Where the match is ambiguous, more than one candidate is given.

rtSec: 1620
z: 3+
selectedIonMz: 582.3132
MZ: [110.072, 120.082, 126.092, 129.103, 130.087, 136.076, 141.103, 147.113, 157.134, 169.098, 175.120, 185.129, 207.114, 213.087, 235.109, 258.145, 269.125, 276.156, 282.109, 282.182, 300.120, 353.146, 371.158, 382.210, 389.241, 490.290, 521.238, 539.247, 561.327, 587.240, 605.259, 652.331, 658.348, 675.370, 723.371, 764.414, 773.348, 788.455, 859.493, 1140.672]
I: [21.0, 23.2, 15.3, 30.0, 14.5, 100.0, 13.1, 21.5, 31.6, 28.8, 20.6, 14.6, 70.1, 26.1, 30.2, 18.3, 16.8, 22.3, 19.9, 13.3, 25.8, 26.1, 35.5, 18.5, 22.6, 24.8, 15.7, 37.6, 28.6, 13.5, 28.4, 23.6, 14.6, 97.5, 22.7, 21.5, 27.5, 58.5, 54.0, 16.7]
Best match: YAPDSAPALAINATIEK
Probability: 99%
PTMs: none
Elemental formula: C78H125N19O26
Calculated mass: 1743.9043 Da
Precursor mass error: +7.7 ppm
Observed mass: 1743.918 Da
Labelled peaks:
- y1-H2O, 129.103
- y1-NH3, 130.087
- Y immonium, 136.076
- int. AP-CO, 141.103
- y1, 147.113
- int. AL-CO, 157.134
- int. AP, 169.098
- int. AL, 185.129
- a2, 207.114
- int. PD, 213.087
- b2, 235.109
- y2-H2O, 258.145
- y2, 276.156
- int. PDS-H2O, 282.109
- int. PAL, 282.182
- int. PDS, 300.120
- int. APDS, 371.158
- y3, 389.241
- y4, 490.290
- int. PDSAPA, 539.247
- y5, 561.327
- b6, 605.259
- y6-NH3, 658.348
- y6, 675.370
- b8, 773.348
- y7, 788.455
- y8, 859.493
- y11, 1140.672

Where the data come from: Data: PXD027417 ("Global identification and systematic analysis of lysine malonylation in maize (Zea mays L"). The sample comes from Zea mays. Recorded for this sample: strain: Qingnong-11; material: young leaves; time: four-leaf stage; setting: greenhouse, 25 °C; extract: anti-malonyllysine antibody enrichment of tryptic peptides. The protease here was trypsin. Run on Q Exactive Plus, fragmented with HCD.